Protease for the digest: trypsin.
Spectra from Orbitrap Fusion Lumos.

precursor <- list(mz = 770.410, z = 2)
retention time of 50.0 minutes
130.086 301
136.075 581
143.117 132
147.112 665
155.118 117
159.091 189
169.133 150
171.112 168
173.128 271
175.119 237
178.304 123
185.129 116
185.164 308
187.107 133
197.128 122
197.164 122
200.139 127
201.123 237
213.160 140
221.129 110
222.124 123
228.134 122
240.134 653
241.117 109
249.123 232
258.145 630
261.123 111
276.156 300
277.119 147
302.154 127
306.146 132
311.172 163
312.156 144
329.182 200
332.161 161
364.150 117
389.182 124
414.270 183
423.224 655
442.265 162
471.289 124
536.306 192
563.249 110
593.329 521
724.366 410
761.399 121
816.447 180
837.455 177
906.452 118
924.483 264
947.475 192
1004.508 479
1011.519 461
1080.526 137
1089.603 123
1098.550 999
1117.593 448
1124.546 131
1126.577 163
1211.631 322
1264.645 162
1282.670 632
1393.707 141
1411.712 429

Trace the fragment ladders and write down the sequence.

The 2+ precursor ion, m/z 770.410, has neutral mass 1538.805 Da.

Here is the y series, read from the C-terminus and starting from water plus a proton (19.018):
y1 147.112: +128.094 = K
y2 276.156: +129.044 = E
y3 423.224: +147.068 = F
y4 536.306: +113.082 = L/I
y5 593.329: +57.023 = G
y6 724.366: +131.037 = M
y7 837.455: +113.089 = L/I
y8 924.483: +87.028 = S
y9 1011.519: +87.036 = S
y10 1098.550: +87.031 = S
y11 1211.631: +113.081 = L/I
y12 1282.670: +71.039 = A
y13 1411.712: +129.042 = E
Mass difference, last y ion to MH+: 128.10 = K

Reading the b ions from the N-terminus, with a proton (1.007) as the start:
b2 258.145: +257.138 = tentatively E + K, or R + T, order unknown
b3 329.182: +71.037 = A
b4 442.265: +113.083 = L/I
b(n) 816.447: +374.182 = a stretch of undetermined residues
b(n) 947.475: +131.028 = M
b(n) 1004.508: +57.033 = G
b(n) 1117.593: +113.085 = L/I
b(n) 1264.645: +147.052 = F
b(n) 1393.707: +129.062 = E
From the last b ion to the whole peptide (MH+, less water): 128.10 = K

Calculated mass 1538.801 Da; matched peptide KEALSSSLMGIFEK. The masses do not tell L from I, so that choice is not read from the ladders.

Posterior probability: 99%
Peaks accounted for: 1098.55 (y10+) | 147.11 (y1+) | 423.22 (y3+) | 240.13 (b2-H2O+) | 1282.67 (y12+) | 258.15 (b2+) | 593.33 (y5+) | 1004.51 (b10+) | 1011.52 (y9+) | 1117.59 (b11+) | 1411.71 (y13+) | 724.37 (y6+) | 1211.63 (y11+) | 130.09 (y1-NH3+) | 276.16 (y2+) | 173.13 (internal LS-CO) | 924.48 (y8+) | 201.12 (internal LS) | 249.12 (internal FE-CO) | 329.18 (b3+) | 536.31 (y4+) | 947.48 (b9+) | 414.27 (a4+) | 816.45 (b8+) | 837.46 (y7+) | 171.11 (internal GI) | 311.17 (b3-H2O+) | 1264.65 (b12+) | 442.27 (b4+) | 332.16 (internal SLM) | 277.12 (internal FE) | 312.16 (b3-NH3+) | 1393.71 (b13+) | 1080.53 (y10-H2O+) | 143.12 (internal GI-CO) | 302.15 (internal LMG) | 389.18 (internal SLMG) | 1089.60 (a11+) | 761.40 (precursor-H2O++) | 185.13 (internal AL) | 241.12 (b2-NH3+)